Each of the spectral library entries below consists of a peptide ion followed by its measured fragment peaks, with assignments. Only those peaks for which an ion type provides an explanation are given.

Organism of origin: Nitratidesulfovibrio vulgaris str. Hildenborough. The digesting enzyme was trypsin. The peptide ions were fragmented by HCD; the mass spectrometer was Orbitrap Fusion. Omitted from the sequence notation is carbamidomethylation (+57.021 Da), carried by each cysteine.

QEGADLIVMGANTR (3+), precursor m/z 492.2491
[104.05] 74 "immonium M"
[175.12] 194 "y1"
[186.09] 44 "int. AN"
[390.21] 49 "y3"
[461.25] 59 "y4"
[483.19] 258 "b5-H2O"
[484.17] 177 "b5-NH3"
[501.20] 74 "b5"
[518.27] 999 "y5"
[545.29] 59 "y10^2+"
[596.27] 66 "b6-H2O"
[597.25] 64 "b6-NH3"
[614.28] 175 "b6"
[649.31] 761 "y6"
[727.37] 194 "b7"
[748.38] 447 "y7"
Probability correct: 0.99

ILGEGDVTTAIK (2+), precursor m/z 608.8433
[147.11] 28 "y1"
[159.08] 39 "int. GE-CO"
[171.11] 24 "int. LG"
[187.07] 75 "int. GE"
[199.18] 651 "a2"
[227.18] 249 "b2"
[284.20] 46 "b3"
[300.16] 30 "int. LGE"
[432.28] 38 "y4"
[533.33] 121 "y5"
[632.40] 40 "y6"
[804.45] 204 "y8"
[933.49] 105 "y9"
[972.51] 43 "y10-H2O"
[990.51] 999 "y10"
[1103.60] 124 "y11"
Probability correct: 0.99

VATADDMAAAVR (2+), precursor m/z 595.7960
[143.12] 388 "a2"
[171.11] 646 "b2"
[175.12] 437 "y1"
[244.17] 561 "a3"
[272.16] 172 "b3"
[288.12] 124 "int. TAD"
[416.26] 165 "y4"
[487.30] 494 "y5"
[618.34] 685 "y6"
[733.37] 660 "y7"
[848.40] 999 "y8"
[919.44] 852 "y9"
[1020.48] 950 "y10"
Probability correct: 0.99

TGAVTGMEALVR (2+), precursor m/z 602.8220
[159.08] 351 "b2"
[175.12] 144 "y1"
[230.11] 507 "b3"
[718.40] 122 "y6"
[775.42] 508 "y7"
[876.46] 999 "y8"
[975.54] 99 "y9"
Probability correct: 0.99

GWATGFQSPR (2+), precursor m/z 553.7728
[120.08] 132 "immonium F"
[173.09] 54 "int. AT"
[175.12] 185 "y1"
[216.11] 522 "a2"
[226.10] 44 "b2-H2O"
[244.11] 738 "b2"
[272.17] 127 "y2"
[315.15] 103 "b3"
[359.21] 161 "y3"
[423.22] 61 "y8-H2O^2+"
[487.26] 165 "y4"
[634.33] 194 "y5"
[691.35] 620 "y6"
[792.40] 791 "y7"
[845.43] 203 "y8-H2O"
[863.44] 999 "y8"
Probability correct: 0.99

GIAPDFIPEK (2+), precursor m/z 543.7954
[120.08] 61 "immonium F"
[129.10] 78 "y1-H2O"
[130.09] 51 "y1-NH3"
[143.12] 743 "a2"
[147.11] 165 "y1"
[171.11] 548 "b2"
[185.09] 46 "int. PD-CO"
[213.09] 224 "int. PD"
[227.10] 55 "int. PE"
[242.15] 60 "b3"
[360.16] 268 "int. PDF"
[373.21] 999 "y3"
[423.23] 719 "y7^2+"
[431.19] 66 "int. APDF"
[473.24] 139 "int. PDFI"
[486.29] 78 "y4"
[633.36] 154 "y5"
[748.38] 231 "y6"
[916.48] 215 "y8"
Probability correct: 0.99